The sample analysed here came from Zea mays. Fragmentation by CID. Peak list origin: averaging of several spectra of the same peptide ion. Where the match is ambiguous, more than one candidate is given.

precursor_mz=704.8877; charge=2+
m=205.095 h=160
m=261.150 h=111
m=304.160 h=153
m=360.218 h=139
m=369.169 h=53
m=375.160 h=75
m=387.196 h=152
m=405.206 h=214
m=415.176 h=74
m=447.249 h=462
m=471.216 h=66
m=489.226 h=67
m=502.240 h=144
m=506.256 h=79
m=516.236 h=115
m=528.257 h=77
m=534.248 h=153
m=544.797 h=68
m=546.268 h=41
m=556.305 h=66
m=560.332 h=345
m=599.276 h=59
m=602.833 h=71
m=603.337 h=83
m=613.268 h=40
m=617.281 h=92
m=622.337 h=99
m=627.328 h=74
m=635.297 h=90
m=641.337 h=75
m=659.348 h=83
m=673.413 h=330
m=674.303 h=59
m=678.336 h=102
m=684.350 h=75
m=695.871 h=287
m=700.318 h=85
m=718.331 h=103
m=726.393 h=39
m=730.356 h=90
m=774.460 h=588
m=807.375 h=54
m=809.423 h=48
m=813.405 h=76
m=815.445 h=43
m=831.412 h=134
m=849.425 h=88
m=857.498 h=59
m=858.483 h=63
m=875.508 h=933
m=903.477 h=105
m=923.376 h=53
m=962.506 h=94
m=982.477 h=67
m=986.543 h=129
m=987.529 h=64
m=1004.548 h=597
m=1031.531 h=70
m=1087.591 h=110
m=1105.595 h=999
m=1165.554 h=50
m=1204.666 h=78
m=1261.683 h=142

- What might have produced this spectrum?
  FGVTETTLLSVNK, 0.99

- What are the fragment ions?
  205.10 = b2, 261.15 = y2, 304.16 = b3, 360.22 = y3, 387.20 = b4-H2O, 405.21 = b4, 447.25 = y4, 506.26 = a5, 516.24 = b5-H2O, 534.25 = b5, 560.33 = y5, 602.83 = y11^2, 603.34 = y11^2 13C, 617.28 = b6-H2O, 622.34 = y12-H2O^2, 635.30 = b6, 673.41 = y6, 695.87 = precursor-H2O^2, 718.33 = b7-H2O, 774.46 = y7, 831.41 = b8-H2O, 849.43 = b8, 857.50 = y8-H2O, 858.48 = y8-NH3, 875.51 = y8, 962.51 = b9, 986.54 = y9-H2O, 987.53 = y9-NH3, 1004.55 = y9, 1031.53 = b10-H2O, 1087.59 = y10-H2O, 1105.60 = y10, 1204.67 = y11, 1261.68 = y12